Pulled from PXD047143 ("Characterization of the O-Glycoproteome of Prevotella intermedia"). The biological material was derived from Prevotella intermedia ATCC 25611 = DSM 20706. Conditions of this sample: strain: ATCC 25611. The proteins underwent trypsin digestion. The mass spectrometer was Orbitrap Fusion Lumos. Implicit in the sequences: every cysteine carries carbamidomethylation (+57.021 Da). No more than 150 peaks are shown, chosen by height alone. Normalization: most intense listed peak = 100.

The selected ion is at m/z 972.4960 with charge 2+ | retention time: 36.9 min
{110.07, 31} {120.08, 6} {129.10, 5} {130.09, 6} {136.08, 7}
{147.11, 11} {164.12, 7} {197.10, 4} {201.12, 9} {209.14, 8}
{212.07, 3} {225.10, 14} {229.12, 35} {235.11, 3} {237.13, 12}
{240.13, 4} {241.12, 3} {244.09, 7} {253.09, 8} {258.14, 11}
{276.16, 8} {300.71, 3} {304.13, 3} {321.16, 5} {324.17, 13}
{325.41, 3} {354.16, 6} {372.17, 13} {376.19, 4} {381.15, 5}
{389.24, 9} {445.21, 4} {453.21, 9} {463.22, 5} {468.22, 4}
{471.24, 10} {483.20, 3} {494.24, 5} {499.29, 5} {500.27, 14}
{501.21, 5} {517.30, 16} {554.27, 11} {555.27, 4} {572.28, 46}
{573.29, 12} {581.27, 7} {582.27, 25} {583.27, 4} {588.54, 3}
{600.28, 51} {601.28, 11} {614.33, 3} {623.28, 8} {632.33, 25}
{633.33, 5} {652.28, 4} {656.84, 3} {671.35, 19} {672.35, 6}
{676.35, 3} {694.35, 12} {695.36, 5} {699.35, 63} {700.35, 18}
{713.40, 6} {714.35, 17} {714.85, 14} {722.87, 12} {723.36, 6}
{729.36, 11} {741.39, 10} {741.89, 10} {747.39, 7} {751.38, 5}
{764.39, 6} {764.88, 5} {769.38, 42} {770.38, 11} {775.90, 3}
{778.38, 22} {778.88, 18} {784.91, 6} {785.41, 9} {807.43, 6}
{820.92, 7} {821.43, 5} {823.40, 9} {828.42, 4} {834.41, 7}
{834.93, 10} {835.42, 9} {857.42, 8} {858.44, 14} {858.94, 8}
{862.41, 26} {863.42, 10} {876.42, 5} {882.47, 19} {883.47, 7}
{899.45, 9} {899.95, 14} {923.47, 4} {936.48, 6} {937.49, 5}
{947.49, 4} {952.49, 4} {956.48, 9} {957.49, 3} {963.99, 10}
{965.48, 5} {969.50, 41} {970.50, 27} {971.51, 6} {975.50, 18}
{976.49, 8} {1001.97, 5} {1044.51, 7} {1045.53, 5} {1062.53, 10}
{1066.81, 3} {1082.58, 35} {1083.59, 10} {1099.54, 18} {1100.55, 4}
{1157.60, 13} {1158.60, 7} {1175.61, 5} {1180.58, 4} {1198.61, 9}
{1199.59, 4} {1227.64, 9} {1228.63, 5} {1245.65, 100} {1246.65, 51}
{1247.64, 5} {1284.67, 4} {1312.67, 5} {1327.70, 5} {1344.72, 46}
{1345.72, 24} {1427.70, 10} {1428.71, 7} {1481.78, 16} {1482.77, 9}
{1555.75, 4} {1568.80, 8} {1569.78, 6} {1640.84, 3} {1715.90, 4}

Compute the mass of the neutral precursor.
(m/z − 1.00728) × 2 = 1942.977 Da.

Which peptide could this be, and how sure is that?
1. VEFSHVYLSLHDQLEK - 99%

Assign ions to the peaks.
1245.65	y10
699.35	b6
600.28	b5
1246.65	y10 13C
1344.72	y11
572.28	a5
769.38	y6
969.50	y8
1082.58	y9
229.12	b2
110.07	imm. H
970.50	y8 13C
862.41	b7
582.27	b5-H2O
632.33	y5
1345.72	y11 13C
778.38	b13^2
671.35	a6
882.47	y7
975.50	b8
700.35	b6 13C
778.88	b13^2 13C
714.35	b12^2
517.30	y4
1481.78	y12
500.27	y4-NH3
899.95	b15^2 13C
714.85	b12^2 13C
225.10	internal SH
858.44	y14^2
1157.60	b10-H2O
324.17	internal SHV
372.17	internal FSH
573.29	a5 13C
237.13	internal HV
770.38	y6 13C
601.28	b5 13C
147.11	y1
258.14	y2-H2O
741.39	y12^2
963.99	precursor-NH3^2
1083.59	y9 13C
471.24	internal FSHV
863.42	b7 13C
1062.53	b9
741.89	y12^2 13C
834.93	b14^2
1427.70	b12
785.41	y13^2 13C
1227.64	y10-H2O
453.21	internal SLHD
835.42	b14^2 13C
389.24	y3
201.12	a2
1482.77	y12 13C
899.45	b15^2
858.94	y14^2 13C
276.16	y2
1568.80	y13
253.09	internal HD
209.14	internal HV-CO
976.49	b8 13C
1158.60	b10-H2O 13C
1044.51	b9-H2O
244.09	internal DQ
136.08	imm. Y
883.47	y7 13C
834.41	a7
672.35	a6 13C
120.08	imm. F
784.91	y13^2
130.09	y1-NH3
354.16	internal FSH-H2O
971.51	y8 13C2
381.15	internal HDQ
129.10	y1-H2O
1247.64	y10 13C2
1312.67	b11
499.29	y4-H2O
633.33	y5 13C
751.38	y6-H2O
463.22	b4
501.21	internal EFSH
1175.61	b10
494.24	internal LHDQ
1327.70	y11-NH3
376.19	b3
1284.67	a11
1555.75	b13
947.49	a8
197.10	internal SH-CO
583.27	b5-H2O 13C
445.21	b4-H2O
775.90	y13-H2O^2
656.84	b11^2
235.11	internal FS

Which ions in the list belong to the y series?
y1, y2, y3, y4, y5, y6, y7, y8, y9, y10, y11, y12, y13 and y14.

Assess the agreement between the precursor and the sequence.
Against the calculated m/z of 972.4967, the error is -0.7 ppm.